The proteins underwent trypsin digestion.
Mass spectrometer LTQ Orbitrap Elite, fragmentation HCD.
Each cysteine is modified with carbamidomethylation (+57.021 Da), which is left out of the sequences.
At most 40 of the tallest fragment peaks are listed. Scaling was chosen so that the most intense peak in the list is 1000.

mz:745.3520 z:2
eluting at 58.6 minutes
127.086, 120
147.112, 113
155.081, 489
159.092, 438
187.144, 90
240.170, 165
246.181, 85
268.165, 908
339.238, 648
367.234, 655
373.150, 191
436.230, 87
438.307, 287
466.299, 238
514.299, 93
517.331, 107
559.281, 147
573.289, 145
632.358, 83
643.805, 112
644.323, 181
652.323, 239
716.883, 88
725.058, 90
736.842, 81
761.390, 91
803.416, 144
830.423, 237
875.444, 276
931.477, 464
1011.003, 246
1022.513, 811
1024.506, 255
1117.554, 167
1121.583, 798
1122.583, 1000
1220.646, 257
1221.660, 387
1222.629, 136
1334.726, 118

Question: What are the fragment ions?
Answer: 159.092 [W immonium]; 373.150 [b3]; 436.230 [y3]; 559.281 [y9 2+]; 573.289 [y4]; 643.805 [y10-NH3 2+]; 644.323 [y5]; 652.323 [y10 2+]; 736.842 [parent-NH3 2+]; 830.423 [y7]; 931.477 [y8]; 1117.554 [y9]

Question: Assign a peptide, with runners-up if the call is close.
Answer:
- ADWWTSVAHFNR | high, 99%
Further peaks fit a co-eluting peptide: GPLVVFNEDTGIVK, 2+, precursor 744.41. Ions: 147.112 [y1]; 155.081 [b2]; 246.181 [y2]; 268.165 [b3]; 367.234 [b4]; 466.299 [b5]; 517.331 [y5]; 632.358 [y6]; 875.444 [y8]; 1022.513 [y9]; 1121.583 [y10]; 1220.646 [y11]